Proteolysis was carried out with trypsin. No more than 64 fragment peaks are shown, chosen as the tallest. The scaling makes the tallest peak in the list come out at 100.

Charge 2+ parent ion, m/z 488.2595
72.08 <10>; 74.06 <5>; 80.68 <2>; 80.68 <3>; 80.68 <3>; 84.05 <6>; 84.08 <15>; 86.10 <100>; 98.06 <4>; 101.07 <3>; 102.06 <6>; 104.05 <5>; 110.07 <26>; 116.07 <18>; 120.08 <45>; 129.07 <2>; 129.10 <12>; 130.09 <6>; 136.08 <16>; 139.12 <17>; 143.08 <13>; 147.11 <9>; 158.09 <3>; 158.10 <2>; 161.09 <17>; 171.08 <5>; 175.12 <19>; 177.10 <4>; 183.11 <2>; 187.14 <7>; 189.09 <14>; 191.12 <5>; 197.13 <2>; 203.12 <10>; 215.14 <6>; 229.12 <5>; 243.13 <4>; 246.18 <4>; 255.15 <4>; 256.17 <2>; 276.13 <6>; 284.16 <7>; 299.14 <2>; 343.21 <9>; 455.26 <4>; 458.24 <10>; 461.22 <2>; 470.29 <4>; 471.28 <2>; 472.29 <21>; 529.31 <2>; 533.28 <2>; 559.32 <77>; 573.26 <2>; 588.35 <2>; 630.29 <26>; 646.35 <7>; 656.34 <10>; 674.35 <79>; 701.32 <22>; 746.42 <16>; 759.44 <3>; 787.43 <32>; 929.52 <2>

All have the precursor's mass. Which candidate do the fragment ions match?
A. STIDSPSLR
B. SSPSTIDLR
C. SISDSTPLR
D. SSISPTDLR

Chosen: A (STIDSPSLR). Ion types: b and y; matched: 6 for A, 1 for B, 1 for C and 1 for D.

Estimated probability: 99%
Ions assigned: 74.06 imm(T), 86.10 imm(L/I), 158.09 y1-NH3, 161.09 a2, 171.08 b2-H2O, 175.12 y1, 187.14 TI-CO internal, 189.09 b2, 197.13 TI-H2O internal, 215.14 TI internal, 229.12 ID internal, 284.16 b3-H2O, 455.26 y4-NH3, 472.29 y4, 559.32 y5, 656.34 y6-H2O, 674.35 y6, 787.43 y7